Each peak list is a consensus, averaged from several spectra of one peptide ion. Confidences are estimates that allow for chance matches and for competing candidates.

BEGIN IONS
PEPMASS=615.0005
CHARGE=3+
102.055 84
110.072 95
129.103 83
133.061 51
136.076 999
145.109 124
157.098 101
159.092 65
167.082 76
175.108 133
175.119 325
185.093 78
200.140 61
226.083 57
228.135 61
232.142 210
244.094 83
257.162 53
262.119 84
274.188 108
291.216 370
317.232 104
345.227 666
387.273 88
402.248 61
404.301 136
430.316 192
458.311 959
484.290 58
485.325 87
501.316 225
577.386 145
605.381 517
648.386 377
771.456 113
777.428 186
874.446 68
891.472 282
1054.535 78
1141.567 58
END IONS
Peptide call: [+144.1021]-SIIFPSYNEFNLVR [confident, 99%]
Molecular formula: C84[13C]3H131N20[15N]O23; Calculated monoisotopic mass: 1841.9798 Da; Matched intensity: 86%; Bonds covered: 13 of 13
Peak assignments:
| m/z | ion |
|---|---|
| 102.055 | imm E |
| 136.076 | imm Y |
| 145.109 | cleaved tag |
| 157.098 | int(PS-CO) |
| 167.082 | int(PS-H2O) |
| 175.119 | y1 |
| 185.093 | int(PS) |
| 200.140 | int(NL-CO) |
| 226.083 | int(NE-H2O) |
| 228.135 | int(NL) |
| 232.142 | b1 |
| 244.094 | int(NE) |
| 257.162 | y2-NH3 |
| 262.119 | int(FN) |
| 274.188 | y2 |
| 317.232 | a2 |
| 345.227 | b2 |
| 387.273 | y3 |
| 430.316 | a3 |
| 458.311 | b3 |
| 484.290 | y4-NH3 |
| 501.316 | y4 |
| 577.386 | a4 |
| 605.381 | b4 |
| 648.386 | y5 |
| 771.456 | b6-H2O |
| 777.428 | y6 |
| 874.446 | y7-NH3 |
| 891.472 | y7 |
| 1054.535 | y8 |
| 1141.567 | y9 |

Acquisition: Organism of origin: Plasmodium falciparum. Fragment ions were generated by HCD.